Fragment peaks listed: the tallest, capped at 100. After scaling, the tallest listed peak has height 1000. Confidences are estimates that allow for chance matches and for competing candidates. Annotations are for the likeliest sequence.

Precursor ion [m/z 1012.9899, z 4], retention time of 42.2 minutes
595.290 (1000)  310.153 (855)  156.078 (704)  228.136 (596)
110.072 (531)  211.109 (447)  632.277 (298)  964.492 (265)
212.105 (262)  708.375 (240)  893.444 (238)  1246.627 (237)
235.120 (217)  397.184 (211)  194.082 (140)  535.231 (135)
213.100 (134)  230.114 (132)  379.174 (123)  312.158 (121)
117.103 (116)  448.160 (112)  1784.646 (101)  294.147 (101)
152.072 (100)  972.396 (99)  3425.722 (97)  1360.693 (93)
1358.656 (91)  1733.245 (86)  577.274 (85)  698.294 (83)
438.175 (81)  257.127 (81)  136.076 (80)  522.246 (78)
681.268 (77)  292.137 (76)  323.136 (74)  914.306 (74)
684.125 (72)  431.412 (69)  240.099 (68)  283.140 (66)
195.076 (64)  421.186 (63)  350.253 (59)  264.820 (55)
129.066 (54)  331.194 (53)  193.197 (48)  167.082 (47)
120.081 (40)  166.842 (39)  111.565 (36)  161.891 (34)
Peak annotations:
- 156.078: y1 +H
- 213.100: y2 +G
- 310.153: y3 +P
- 397.184: y4 +S
- 595.290: y6 +PT
- 708.375: y7 +L
- 964.492: y10 +AGQ
- 1246.627: y13 +PNA
- 228.136: b2 +VQ
- 379.174: y4-H2O
- 577.274: y6-H2O
- 211.109: b2-NH3
- 312.158: b3-NH3
- 129.066: internal AG
- 212.105: internal NP
- 230.114: internal QT
- 235.120: internal PH
- 257.127: internal QQ
- 283.140: internal PNA
- 421.186: internal PHGE
- 438.175: internal HGEN
- 535.231: internal PHGEN
- 110.072: imm(H)
- 120.081: imm(F)
- 136.076: imm(Y)
Candidate sequences:
1. VQTQQYYPHGENPPPPGFIMHGNVNPNAAGQLPTSPGH [very likely]
Elemental formula: C180H262N52O54S
Error: +5.7 ppm
Explained intensity: 71%
Bond coverage: 9 of 37
Protein's organism: Homo sapiens
Observed mass: 4047.930 Da
Order taken from the database: V1-Q2, T3-N25, P26-A28, A29-Q31, P33-T34

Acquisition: In terms of species, the sample is from Homo sapiens. Fragmentation = HCD.